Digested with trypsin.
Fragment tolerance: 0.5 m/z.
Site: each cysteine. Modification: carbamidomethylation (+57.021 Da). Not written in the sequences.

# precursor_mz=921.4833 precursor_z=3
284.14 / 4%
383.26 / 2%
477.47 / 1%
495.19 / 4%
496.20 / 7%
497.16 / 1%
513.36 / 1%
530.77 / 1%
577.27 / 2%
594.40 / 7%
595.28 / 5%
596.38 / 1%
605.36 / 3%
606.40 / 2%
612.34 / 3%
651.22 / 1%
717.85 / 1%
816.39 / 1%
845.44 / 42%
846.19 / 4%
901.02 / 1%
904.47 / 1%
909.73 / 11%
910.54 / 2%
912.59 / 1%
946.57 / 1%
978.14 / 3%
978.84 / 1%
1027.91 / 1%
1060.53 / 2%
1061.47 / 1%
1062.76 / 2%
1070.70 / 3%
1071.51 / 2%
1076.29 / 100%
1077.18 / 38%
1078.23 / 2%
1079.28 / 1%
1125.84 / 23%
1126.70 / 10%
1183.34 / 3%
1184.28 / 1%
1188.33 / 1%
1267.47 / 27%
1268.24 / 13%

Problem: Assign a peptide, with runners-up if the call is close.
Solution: QTPADVPVTPIQVDIKNPEDYVAPR (confidence 99%)

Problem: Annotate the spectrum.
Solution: {"605.36": "y5", "978.14": "y17^2", "1076.29": "y19^2", "1125.84": "y20^2", "1183.34": "y21^2", "1267.47": "y23^2", "845.44": "y23^3", "612.34": "b6", "495.19": "b5-H2O", "496.20": "b5-NH3", "594.40": "b6-H2O", "1070.70": "b20-H2O^2", "497.16": "b5-NH3 M+1"}

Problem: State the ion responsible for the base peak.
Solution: m/z 1076.29 is due to y19^2, that is, the last 19 residues (PVTPIQVDIKNPEDYVAPR), charge 2+.

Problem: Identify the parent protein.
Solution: Fermitin family-like protein 2 (CGI_10011808, K1QAR9), residues 520 to 544.